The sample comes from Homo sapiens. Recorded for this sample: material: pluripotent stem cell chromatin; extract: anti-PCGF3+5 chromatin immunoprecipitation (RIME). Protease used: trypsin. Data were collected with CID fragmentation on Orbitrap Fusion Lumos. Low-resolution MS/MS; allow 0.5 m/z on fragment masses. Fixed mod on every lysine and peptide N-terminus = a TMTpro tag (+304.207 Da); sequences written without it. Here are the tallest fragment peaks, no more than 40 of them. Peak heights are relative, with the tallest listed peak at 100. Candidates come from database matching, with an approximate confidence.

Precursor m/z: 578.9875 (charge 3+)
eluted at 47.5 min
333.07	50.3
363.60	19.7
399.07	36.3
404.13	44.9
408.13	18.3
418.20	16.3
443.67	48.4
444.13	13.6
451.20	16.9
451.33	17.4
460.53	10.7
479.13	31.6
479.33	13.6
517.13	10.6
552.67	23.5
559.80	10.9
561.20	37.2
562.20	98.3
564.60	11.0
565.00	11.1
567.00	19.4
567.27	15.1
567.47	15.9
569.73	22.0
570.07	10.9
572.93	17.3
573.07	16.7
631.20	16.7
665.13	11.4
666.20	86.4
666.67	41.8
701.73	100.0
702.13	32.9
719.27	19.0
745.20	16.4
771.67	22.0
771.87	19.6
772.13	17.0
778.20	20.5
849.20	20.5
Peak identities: 333.07 y3 +SAR, 404.13 y4 +A, 517.13 y5 +L, 631.20 y6 +N, 778.20 y7 +M[Oxidation], 849.20 y8 +A, 460.53 y9 2+ +A, 418.20 b1 +I, 443.67 b7 2+, 479.13 b8 2+ +A, 552.67 b9 2+ +M[Oxidation], 666.20 b11 2+ +NL, 701.73 b12 2+ +A, 745.20 b13 2+ +S, 572.93 prec-H2O 3+
Proposed peptide: IPAASAAAM[Oxidation]NLASAR, 99%
Mods: oxidation on M9 | Mass error: -0.7 ppm | Intensity explained: 48% | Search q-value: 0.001 | Protein: Serine/arginine repetitive matrix protein 2 (SRRM2, Q9UQ35) | Precursor neutral mass: 1733.941 Da